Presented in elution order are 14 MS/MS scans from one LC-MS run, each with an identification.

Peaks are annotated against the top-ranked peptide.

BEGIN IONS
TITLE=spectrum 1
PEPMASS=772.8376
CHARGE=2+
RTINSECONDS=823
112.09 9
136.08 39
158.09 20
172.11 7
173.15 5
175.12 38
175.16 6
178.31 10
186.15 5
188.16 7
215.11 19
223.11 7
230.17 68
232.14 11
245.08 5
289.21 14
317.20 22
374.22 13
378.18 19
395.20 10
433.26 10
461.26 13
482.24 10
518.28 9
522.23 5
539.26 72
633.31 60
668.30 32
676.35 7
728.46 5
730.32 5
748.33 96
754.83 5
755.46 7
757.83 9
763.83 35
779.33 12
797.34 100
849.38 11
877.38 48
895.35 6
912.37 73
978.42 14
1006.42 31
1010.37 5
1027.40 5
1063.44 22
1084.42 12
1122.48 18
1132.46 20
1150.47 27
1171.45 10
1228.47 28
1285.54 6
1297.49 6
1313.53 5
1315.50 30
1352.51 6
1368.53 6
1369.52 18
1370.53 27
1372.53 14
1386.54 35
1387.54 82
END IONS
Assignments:
175.12: y1
232.14: y2
395.20: y3
482.24: y4
539.26: y5
668.30: y6
797.34: y7
912.37: y8
1027.40: y9
1084.42: y10
1171.45: y11
1228.47: y12
317.20: b1
374.22: b2
461.26: b3
518.28: b4
633.31: b5
748.33: b6
877.38: b7
1006.42: b8
1063.44: b9
1150.47: b10
1313.53: b11
158.09: y1-NH3
215.11: y2-NH3
378.18: y3-NH3
522.23: y5-NH3
779.33: y7-H2O
895.35: y8-NH3
1010.37: y9-NH3
730.32: b6-H2O
1132.46: b10-H2O
289.21: a1
433.26: a3
849.38: a7
978.42: a8
1122.48: a10
1285.54: a11
763.83: precursor-H2O^2+
245.08: internal DE
112.09: imm R-NH3
136.08: imm Y
230.17: whole tag
Best candidate: [+229.1629]-SGSGDDEEGSYGR (0.99)

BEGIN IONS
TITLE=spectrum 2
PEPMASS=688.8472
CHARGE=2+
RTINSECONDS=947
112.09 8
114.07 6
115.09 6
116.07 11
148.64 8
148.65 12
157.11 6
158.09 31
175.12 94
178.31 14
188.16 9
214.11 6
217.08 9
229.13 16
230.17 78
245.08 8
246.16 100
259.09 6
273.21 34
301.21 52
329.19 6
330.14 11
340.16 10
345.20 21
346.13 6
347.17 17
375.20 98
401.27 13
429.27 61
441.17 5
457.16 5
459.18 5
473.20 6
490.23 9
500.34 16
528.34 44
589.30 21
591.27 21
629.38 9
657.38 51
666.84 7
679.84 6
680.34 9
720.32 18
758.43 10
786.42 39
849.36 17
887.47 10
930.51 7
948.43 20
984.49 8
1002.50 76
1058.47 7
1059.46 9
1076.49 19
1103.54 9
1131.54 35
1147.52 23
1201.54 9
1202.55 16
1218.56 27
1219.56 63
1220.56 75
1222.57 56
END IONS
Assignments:
175.12: y1
246.16: y2
375.20: y3
490.23: y4
591.27: y5
720.32: y6
849.36: y7
948.43: y8
1076.49: y9
301.21: b1
429.27: b2
528.34: b3
657.38: b4
786.42: b5
887.47: b6
1002.50: b7
1131.54: b8
157.11: y1-H2O
158.09: y1-NH3
229.13: y2-NH3
473.20: y4-NH3
1058.47: y9-H2O
1059.46: y9-NH3
984.49: b7-H2O
273.21: a1
401.27: a2
500.34: a3
629.38: a4
758.43: a5
1103.54: a8
679.84: precursor-H2O^2+
680.34: precursor-NH3^2+
217.08: internal TD
245.08: internal DE
259.09: internal EE
346.13: internal ETD
112.09: imm R-NH3
230.17: whole tag
Best candidate: [+229.1629]-AQVEETDEAR (0.99)

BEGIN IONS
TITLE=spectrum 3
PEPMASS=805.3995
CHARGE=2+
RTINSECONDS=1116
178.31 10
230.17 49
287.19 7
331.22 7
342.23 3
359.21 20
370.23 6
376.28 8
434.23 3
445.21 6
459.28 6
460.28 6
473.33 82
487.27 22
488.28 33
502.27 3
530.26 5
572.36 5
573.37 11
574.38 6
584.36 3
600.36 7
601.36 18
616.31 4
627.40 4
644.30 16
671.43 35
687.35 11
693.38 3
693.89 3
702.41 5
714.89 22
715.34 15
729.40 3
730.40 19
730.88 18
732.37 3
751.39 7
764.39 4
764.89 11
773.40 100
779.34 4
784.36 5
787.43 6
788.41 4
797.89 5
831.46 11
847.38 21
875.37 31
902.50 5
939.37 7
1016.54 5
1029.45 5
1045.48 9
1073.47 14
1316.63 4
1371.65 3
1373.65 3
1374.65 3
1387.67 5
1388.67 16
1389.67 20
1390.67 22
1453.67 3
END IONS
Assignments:
376.28: y1
473.33: y2
574.38: y3
671.43: y4
831.46: y5
902.50: y6
1016.54: y7
287.19: b1
434.23: b2
779.34: b5
939.37: b6
370.23: b2-CH4SO
530.26: b3-CH4SO
644.30: b4-CH4SO
715.34: b5-CH4SO
875.37: b6-CH4SO
1073.47: b8-CH4SO
773.40: precursor-CH4SO^2+
230.17: whole tag
Best candidate: [+229.1629]-GM[+15.9949]C[+57.0215]NAC[+57.0215]PTPK[+229.1629] (0.99)

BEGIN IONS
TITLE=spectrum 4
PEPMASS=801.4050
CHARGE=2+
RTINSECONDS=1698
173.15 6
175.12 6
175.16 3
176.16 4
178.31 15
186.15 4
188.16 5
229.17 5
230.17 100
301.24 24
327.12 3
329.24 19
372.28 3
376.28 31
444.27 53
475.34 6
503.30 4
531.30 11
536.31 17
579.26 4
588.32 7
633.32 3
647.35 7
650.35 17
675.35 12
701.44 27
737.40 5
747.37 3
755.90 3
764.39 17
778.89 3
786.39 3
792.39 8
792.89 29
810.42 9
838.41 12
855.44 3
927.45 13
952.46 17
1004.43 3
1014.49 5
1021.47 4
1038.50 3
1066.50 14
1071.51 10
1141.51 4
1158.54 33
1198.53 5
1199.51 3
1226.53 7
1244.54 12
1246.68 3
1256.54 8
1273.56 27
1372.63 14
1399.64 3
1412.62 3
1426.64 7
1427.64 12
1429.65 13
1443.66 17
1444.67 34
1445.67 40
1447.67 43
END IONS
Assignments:
376.28: y1
536.31: y2
650.35: y3
764.39: y4
927.45: y5
1014.49: y6
1071.51: y7
1158.54: y8
1273.56: y9
329.24: b1
444.27: b2
531.30: b3
588.32: b4
675.35: b5
838.41: b6
952.46: b7
1066.50: b8
1226.53: b9
633.32: y3-NH3
747.37: y4-NH3
1141.51: y8-NH3
1256.54: y9-NH3
301.24: a1
503.30: a3
647.35: a5
810.42: a6
1038.50: a8
1198.53: a9
792.39: precursor-H2O^2+
792.89: precursor-NH3^2+
230.17: whole tag
Best candidate: [+229.1629]-VDSGSYNNC[+57.0215]K[+229.1629] (0.99)

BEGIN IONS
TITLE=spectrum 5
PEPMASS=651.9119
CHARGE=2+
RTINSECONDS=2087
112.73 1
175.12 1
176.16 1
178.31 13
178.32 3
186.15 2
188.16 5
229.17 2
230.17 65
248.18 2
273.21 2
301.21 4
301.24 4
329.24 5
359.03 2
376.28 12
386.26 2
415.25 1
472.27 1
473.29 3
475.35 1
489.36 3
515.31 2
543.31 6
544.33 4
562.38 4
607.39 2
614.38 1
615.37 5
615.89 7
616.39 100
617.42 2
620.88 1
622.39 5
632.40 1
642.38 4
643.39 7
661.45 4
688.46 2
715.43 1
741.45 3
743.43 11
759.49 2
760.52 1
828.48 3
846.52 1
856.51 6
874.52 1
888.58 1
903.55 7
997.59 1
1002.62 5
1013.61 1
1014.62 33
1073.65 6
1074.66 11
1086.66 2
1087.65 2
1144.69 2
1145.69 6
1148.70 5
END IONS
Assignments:
376.28: y1
475.35: y2
562.38: y3
661.45: y4
760.52: y5
888.58: y7
1002.62: y8
301.21: b1
415.25: b2
472.27: b3
543.31: b4
642.38: b5
741.45: b6
828.48: b7
273.21: a1
515.31: a4
614.38: a5
230.17: whole tag
Best candidate: [+229.1629]-ANGAVVSVK[+229.1629] (0.90)

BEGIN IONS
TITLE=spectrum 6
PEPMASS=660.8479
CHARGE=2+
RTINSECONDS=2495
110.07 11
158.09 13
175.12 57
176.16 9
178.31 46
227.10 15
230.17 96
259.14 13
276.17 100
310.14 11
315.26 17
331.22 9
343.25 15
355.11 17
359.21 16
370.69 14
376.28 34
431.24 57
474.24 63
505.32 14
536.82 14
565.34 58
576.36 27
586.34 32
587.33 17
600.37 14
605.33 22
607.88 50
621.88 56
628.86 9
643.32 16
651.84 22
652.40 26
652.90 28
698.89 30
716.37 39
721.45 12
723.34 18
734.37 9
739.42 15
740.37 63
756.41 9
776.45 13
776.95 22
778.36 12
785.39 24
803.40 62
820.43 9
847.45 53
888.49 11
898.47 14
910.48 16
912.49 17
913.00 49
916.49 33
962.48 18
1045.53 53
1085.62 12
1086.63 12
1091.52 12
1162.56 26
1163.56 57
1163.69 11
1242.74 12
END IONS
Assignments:
175.12: y1
276.17: y2
605.33: y5
734.37: y6
847.45: y7
962.48: y8
359.21: b1
474.24: b2
587.33: b3
716.37: b4
803.40: b5
916.49: b6
1045.53: b7
158.09: y1-NH3
259.14: y2-NH3
785.39: b5-H2O
898.47: b6-H2O
331.22: a1
888.49: a6
651.84: precursor-H2O^2+
230.17: whole tag
Best candidate: [+229.1629]-EDIESIETR (0.99)

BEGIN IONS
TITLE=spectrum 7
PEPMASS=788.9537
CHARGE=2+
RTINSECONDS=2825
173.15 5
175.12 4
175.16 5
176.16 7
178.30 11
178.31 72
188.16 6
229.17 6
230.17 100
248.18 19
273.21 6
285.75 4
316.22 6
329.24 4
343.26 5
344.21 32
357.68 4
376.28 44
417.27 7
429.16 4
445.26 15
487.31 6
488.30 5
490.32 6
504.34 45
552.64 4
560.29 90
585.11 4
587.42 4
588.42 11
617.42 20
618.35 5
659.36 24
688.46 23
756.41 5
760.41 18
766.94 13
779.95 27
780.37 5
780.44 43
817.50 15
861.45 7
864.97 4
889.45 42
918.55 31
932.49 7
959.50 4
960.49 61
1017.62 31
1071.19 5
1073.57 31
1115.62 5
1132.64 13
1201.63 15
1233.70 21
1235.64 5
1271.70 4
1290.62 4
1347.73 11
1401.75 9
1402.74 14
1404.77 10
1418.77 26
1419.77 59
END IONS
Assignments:
376.28: y1
504.34: y2
617.42: y3
688.46: y4
817.50: y5
918.55: y6
1017.62: y7
1132.64: y8
1233.70: y9
344.21: b1
445.26: b2
560.29: b3
659.36: b4
760.41: b5
889.45: b6
960.49: b7
1073.57: b8
1201.63: b9
487.31: y2-NH3
1115.62: y8-NH3
316.22: a1
417.27: a2
861.45: a6
932.49: a7
779.95: precursor-H2O^2+
780.44: precursor-NH3^2+
230.17: whole tag
Best candidate: [+229.1629]-NTDVTEAIQK[+229.1629] (0.99)

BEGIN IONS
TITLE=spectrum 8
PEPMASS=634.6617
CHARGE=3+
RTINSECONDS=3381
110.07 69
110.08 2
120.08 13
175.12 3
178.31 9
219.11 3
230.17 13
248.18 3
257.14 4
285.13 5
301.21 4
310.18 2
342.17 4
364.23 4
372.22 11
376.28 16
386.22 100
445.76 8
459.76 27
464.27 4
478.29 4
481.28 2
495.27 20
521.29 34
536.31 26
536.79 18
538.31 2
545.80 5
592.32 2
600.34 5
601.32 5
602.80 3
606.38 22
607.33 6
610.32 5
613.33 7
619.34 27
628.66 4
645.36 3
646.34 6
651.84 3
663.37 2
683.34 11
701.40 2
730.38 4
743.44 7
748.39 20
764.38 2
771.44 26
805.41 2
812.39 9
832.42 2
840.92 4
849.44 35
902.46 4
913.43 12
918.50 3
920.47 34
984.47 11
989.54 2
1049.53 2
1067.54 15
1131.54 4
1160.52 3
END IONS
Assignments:
376.28: y1
536.31: y2
683.34: y3
342.17: y3^2+
812.39: y4
913.43: y5
984.47: y6
1131.54: y7
301.21: b1
464.27: b2
521.29: b3
771.44: b5
386.22: b5^2+
918.50: b6
459.76: b6^2+
989.54: b7
495.27: b7^2+
545.80: b8^2+
610.32: b9^2+
619.34: y3-CH4SO
310.18: y3-CH4SO^2+
748.39: y4-CH4SO
849.44: y5-CH4SO
920.47: y6-CH4SO
1067.54: y7-CH4SO
536.79: b8-H2O^2+
601.32: b9-H2O^2+
743.44: a5
613.33: precursor-CH4SO^3+
628.66: precursor-H2O^3+
219.11: internal FA
257.14: internal HF-CO
285.13: internal HF
110.07: imm H
120.08: imm F
230.17: whole tag
Best candidate: [+229.1629]-AYGIHFATEM[+15.9949]C[+57.0215]K[+229.1629] (0.99)

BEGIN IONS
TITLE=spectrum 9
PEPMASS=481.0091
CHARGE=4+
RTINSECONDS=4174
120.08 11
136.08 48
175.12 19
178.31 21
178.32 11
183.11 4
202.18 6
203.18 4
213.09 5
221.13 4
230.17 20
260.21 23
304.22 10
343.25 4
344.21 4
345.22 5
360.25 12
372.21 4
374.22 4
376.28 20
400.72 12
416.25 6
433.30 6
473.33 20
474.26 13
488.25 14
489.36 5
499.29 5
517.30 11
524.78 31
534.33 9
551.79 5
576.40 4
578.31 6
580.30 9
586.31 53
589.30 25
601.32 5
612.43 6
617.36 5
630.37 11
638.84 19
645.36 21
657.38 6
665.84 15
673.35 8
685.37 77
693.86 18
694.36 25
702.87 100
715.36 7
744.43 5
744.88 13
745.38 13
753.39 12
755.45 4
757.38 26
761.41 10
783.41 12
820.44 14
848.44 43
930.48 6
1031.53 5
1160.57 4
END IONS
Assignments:
175.12: y1
488.25: y4
372.21: y6^2+
400.72: y7^2+
474.26: y8^2+
524.78: y9^2+
589.30: y10^2+
638.84: y11^2+
702.87: y12^2+
753.39: y13^2+
416.25: b1
517.30: b2
645.36: b3
744.43: b4
783.41: y7-NH3
930.48: y8-NH3
1031.53: y9-NH3
580.30: y10-H2O^2+
693.86: y12-H2O^2+
694.36: y12-NH3^2+
744.88: y13-NH3^2+
499.29: b2-H2O
617.36: a3
120.08: imm F
230.17: whole tag
745.38: y13-NH3^2+ iso1
Best candidate: [+229.1629]-WTQVETFGVRPSER (0.99)

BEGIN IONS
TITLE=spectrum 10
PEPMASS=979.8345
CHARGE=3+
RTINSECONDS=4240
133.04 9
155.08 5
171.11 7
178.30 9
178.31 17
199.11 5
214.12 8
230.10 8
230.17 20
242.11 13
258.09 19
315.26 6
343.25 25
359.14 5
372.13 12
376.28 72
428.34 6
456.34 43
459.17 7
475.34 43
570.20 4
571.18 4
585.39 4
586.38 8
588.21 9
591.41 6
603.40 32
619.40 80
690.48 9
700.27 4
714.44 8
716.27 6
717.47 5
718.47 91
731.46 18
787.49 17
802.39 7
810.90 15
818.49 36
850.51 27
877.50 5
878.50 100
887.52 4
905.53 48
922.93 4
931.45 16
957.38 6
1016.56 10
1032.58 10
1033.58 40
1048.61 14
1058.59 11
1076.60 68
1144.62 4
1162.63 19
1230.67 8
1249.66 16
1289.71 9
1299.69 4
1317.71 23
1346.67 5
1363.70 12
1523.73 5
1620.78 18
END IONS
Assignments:
376.28: y1
475.34: y2
603.40: y3
731.46: y4
818.49: y5
905.53: y6
1033.58: y7
1162.63: y8
1249.66: y9
1363.70: y10
1523.73: y11
1620.78: y12
810.90: y12^2+
931.45: y15^2+
343.25: b1
456.34: b2
619.40: b3
718.47: b4
878.50: b5
1076.60: b7
1230.67: b9
1317.71: b10
585.39: y3-H2O
586.38: y3-NH3
714.44: y4-NH3
887.52: y6-H2O
1016.56: y7-NH3
1144.62: y8-H2O
1346.67: y10-NH3
802.39: y12-NH3^2+
922.93: y15-NH3^2+
1058.59: b7-H2O
1299.69: b10-H2O
315.26: a1
428.34: a2
591.41: a3
690.48: a4
850.51: a5
1048.61: a7
1289.71: a10
155.08: internal PG
171.11: internal PT-CO
199.11: internal PT
230.10: internal C[+57.0215]P-CO
242.11: internal PGS
258.09: internal C[+57.0215]P
359.14: internal C[+57.0215]PT
372.13: internal PC[+57.0215]N
459.17: internal SPC[+57.0215]N
588.21: internal PC[+57.0215]NSE
716.27: internal PC[+57.0215]NSEQ
133.04: imm C(cam)
230.17: whole tag
Best candidate: [+229.1629]-LIYVC[+57.0215]PTPGSPC[+57.0215]NSEQSSQQVK[+229.1629] (0.99)

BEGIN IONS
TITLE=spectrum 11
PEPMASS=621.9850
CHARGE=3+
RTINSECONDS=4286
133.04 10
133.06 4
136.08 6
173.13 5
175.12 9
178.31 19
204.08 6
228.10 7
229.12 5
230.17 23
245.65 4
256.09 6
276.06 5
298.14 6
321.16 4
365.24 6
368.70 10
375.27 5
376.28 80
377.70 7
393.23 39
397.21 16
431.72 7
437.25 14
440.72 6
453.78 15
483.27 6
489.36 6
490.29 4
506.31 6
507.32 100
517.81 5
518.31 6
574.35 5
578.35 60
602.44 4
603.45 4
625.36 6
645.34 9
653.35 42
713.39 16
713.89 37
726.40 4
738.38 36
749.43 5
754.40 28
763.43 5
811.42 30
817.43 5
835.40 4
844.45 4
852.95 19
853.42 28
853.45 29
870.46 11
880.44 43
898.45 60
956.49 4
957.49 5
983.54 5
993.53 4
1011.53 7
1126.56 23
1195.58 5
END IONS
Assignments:
376.28: y1
507.32: y2
578.35: y3
738.38: y4
853.42: y5
393.23: b1
490.29: b2
653.35: b3
754.40: b4
811.42: b5
898.45: b6
1011.53: b7
1126.56: b8
245.65: y2-NH3^2+
835.40: y5-H2O
880.44: b6-H2O
993.53: b7-H2O
365.24: a1
625.36: a3
726.40: a4
870.46: a6
983.54: a7
229.12: internal LD
276.06: internal DC[+57.0215]
133.04: imm C(cam)
136.08: imm Y
230.17: whole tag
Best candidate: [+229.1629]-YPYTGSLDC[+57.0215]AMK[+229.1629] (0.99)

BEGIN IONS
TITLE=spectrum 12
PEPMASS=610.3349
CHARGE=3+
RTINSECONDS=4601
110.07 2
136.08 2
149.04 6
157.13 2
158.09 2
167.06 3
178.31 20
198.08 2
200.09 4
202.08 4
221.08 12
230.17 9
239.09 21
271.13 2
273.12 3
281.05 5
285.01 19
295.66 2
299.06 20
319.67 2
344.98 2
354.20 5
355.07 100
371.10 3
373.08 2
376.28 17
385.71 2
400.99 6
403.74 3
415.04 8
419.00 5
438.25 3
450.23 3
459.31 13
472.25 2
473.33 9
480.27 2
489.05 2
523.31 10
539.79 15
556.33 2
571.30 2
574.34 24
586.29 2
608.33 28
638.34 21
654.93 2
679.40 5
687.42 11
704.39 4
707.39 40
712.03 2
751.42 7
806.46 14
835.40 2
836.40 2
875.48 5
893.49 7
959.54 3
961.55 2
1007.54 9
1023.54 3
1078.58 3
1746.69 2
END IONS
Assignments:
376.28: y1
523.31: y2
638.34: y3
319.67: y3^2+
751.42: y4
1023.54: y7
480.27: b2
608.33: b3
707.39: b4
806.46: b5
893.49: b6
1007.54: b7
1078.58: b8
459.31: y2-CH4SO
574.34: y3-CH4SO
687.42: y4-CH4SO
959.54: y7-CH4SO
875.48: b6-H2O
679.40: a4
273.12: internal SNA
136.08: imm Y
230.17: whole tag
Best candidate: [+229.1629]-YSQVVSNALDM[+15.9949]K[+229.1629] (0.99)

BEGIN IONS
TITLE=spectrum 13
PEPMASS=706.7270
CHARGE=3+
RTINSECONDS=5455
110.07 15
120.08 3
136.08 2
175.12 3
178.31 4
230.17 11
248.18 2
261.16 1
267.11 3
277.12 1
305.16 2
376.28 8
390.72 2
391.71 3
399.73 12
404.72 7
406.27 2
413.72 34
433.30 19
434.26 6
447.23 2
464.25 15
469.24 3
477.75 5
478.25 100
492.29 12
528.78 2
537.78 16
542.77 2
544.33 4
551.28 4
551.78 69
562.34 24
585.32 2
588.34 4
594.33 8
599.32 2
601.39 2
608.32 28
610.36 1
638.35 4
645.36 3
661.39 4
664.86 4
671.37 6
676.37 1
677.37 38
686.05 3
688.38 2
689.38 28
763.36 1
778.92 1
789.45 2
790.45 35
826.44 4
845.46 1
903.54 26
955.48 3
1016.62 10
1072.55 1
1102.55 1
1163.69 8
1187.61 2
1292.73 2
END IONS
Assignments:
376.28: y1
433.30: y2
562.34: y3
677.37: y4
790.45: y5
903.54: y6
1016.62: y7
1163.69: y8
1292.73: y9
434.26: b2
588.34: b4
689.38: b5
826.44: b6
413.72: b6^2+
955.48: b7
478.25: b7^2+
1102.55: b8
551.78: b8^2+
608.32: b9^2+
664.86: b10^2+
778.92: b12^2+
544.33: y3-H2O
638.35: y9-NH3^2+
671.37: b5-H2O
404.72: b6-H2O^2+
469.24: b7-H2O^2+
542.77: b8-H2O^2+
599.32: b9-H2O^2+
406.27: a2
661.39: a5
261.16: internal FL
267.11: internal HE
277.12: internal EF
110.07: imm H
120.08: imm F
230.17: whole tag
Best candidate: [+229.1629]-GFPGTHEFLLLDEGK[+229.1629] (0.99)

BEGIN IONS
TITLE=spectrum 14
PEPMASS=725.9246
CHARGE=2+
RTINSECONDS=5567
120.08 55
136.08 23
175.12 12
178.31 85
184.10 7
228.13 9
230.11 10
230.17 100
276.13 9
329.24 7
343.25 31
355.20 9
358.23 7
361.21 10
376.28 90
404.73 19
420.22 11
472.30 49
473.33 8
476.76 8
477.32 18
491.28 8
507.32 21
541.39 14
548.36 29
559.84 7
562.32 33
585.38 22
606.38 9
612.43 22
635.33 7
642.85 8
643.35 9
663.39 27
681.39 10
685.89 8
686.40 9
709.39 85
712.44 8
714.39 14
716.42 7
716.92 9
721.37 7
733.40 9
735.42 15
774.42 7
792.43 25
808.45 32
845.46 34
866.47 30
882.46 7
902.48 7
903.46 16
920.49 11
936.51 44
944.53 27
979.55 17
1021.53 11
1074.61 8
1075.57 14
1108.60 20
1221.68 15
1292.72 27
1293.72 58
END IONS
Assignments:
376.28: y1
507.32: y2
606.38: y3
735.42: y4
866.47: y5
979.55: y6
1108.60: y7
343.25: b1
472.30: b2
585.38: b3
716.42: b4
845.46: b5
944.53: b6
1075.57: b7
716.92: precursor-H2O^2+
230.17: whole tag
Best candidate: [+229.1629]-LEIMEVMK[+229.1629] (0.99)

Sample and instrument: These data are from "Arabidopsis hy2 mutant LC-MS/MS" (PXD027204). This sample is of Arabidopsis thaliana origin. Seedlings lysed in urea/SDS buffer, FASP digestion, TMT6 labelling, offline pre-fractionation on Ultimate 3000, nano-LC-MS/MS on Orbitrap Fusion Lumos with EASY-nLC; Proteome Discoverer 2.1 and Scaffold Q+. Recorded for this sample: strain: Col-4; material: seedlings; genotype: wild type; medium: half-strength Murashige and Skoog, 1% sucrose, agar; fraction: 5. The peptides result from digestion with trypsin. Fragment spectra were generated by HCD and measured on Orbitrap Fusion Lumos.